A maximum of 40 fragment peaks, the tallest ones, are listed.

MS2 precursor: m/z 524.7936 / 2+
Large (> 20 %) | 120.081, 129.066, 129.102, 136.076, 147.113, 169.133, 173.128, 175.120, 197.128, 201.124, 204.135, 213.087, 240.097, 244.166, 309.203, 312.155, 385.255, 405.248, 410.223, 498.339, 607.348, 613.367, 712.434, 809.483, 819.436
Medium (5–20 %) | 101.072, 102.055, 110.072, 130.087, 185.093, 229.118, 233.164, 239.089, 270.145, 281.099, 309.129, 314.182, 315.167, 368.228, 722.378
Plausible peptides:
* [-17.0265]-QQPVDIPLR (99%)
Molecular formula: C47H77N13O14 | Bonds covered: 6 of 8 | Organism: Mus musculus | Neutral mass: 1047.573 Da | Residues whose order the peaks leave open: Q1-Q2, P7-L8
Fragment ions: 175.120 (y1), 385.255 (y3), 498.339 (y4), 613.367 (y5), 712.434 (y6), 809.483 (y7), 405.248 (y7²⁺), 240.097 (b2), 368.228 (y3-NH3), 312.155 (int. PVD), 101.072 (Q immonium)

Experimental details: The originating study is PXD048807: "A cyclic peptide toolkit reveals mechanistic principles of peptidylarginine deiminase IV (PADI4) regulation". The origin of the sample is Mus musculus. Recorded for this sample: strain: E14 mouse embryonic stem cells; material: cell lysate; genotype: stable expression of human PADI4; extract: cyclic peptide pull-down. The digest was prepared with trypsin. Peptides were fragmented with HCD and the spectra were recorded on Q Exactive.